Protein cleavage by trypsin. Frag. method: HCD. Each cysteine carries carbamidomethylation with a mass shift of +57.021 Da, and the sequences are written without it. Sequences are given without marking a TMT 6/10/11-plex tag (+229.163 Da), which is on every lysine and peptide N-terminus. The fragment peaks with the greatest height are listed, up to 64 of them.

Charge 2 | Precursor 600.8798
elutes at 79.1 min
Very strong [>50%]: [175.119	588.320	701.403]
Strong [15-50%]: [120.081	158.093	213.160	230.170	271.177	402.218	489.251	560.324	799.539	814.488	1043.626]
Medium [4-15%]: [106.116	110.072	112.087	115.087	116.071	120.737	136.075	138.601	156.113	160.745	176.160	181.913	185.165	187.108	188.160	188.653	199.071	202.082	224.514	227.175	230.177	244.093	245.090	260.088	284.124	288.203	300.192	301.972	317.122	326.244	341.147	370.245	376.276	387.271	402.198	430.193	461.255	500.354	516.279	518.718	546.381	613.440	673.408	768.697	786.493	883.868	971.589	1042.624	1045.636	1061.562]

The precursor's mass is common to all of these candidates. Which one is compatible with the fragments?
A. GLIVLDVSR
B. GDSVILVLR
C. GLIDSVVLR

Option B: GDSVILVLR. How many b and y ions match? 1 for A, 11 for B and 4 for C.

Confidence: confident, 99%
Assignments:
y1	175.119
y2	288.203
y3	387.271
y4	500.354
y5	613.440
y7	799.539
b2	402.218
b3	489.251
b4	588.320
b5	701.403
b6	814.488
y1-NH3	158.093
y2-NH3	271.177
y3-NH3	370.245
a3	461.255
a4	560.324
a5	673.408
a6	786.493
VI-CO internal	185.165
SV internal	187.108
VI internal	213.160
IL internal	227.175
SVI internal	300.192
VIL internal	326.244
Imm-R-NH3	112.087
cleaved tag	230.170